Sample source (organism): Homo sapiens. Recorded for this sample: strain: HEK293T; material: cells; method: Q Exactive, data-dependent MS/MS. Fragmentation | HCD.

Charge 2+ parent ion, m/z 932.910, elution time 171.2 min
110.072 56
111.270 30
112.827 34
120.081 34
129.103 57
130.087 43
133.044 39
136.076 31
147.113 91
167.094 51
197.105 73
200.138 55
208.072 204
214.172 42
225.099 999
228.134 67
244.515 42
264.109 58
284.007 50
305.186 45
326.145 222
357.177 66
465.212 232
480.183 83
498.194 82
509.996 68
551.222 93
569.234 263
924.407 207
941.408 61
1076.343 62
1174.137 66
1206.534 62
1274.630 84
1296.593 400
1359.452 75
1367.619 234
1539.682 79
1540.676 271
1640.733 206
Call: SHTGDAPFQC[Carbamidomethyl]WLC[Carbamidomethyl]SAK (confidence 99%)
Chemical formula: C80H117N23O25S2 | Theoretical neutral mass: 1863.8032 Da | Explained intensity: 73% | Backbone bonds with an ion: 9 of 15 | Order taken from the database: S1-H2, G4-D5, P7-Q9, W11-L12, S14-A15
Fragment annotation:
ion	m/z
Imm-H	110.072
Imm-F	120.081
y1-H2O	129.103
y1-NH3	130.087
Imm-C(cam)	133.044
y1	147.113
a2	197.105
y2-H2O	200.138
b2	225.099
y3	305.186
b3	326.145
y4	465.212
b5-H2O	480.183
b5	498.194
b10^2	551.222
b6	569.234
y7	924.407
b9	941.408
y10	1296.593
y11	1367.619
y13	1539.682
y14	1640.733